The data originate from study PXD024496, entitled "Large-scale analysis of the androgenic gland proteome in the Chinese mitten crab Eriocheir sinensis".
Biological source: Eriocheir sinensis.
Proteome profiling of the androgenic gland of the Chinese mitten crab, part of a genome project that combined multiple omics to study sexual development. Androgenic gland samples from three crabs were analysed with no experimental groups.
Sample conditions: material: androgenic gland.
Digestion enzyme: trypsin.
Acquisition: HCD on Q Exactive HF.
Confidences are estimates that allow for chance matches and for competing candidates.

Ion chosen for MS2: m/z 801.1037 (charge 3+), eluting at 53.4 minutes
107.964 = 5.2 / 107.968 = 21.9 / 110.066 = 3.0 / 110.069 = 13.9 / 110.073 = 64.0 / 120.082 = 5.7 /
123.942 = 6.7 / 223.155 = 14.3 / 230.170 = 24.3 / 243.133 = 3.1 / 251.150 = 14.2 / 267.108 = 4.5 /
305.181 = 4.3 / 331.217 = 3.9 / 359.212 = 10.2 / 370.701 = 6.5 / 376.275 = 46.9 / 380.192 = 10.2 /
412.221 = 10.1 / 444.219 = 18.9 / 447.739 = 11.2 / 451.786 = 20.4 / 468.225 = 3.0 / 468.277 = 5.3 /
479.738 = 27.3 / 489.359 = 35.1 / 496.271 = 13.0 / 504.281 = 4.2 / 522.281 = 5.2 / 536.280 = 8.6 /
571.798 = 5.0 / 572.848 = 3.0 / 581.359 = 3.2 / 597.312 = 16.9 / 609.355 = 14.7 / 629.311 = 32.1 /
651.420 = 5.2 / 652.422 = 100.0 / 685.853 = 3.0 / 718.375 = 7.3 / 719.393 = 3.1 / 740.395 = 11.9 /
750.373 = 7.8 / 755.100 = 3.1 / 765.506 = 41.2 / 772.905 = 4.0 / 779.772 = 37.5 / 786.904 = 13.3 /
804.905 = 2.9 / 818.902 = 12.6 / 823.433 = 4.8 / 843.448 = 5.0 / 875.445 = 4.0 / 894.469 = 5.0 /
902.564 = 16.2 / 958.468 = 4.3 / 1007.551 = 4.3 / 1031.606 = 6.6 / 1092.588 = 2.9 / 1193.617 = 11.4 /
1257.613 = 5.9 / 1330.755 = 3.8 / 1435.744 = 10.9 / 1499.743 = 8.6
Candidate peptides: unknown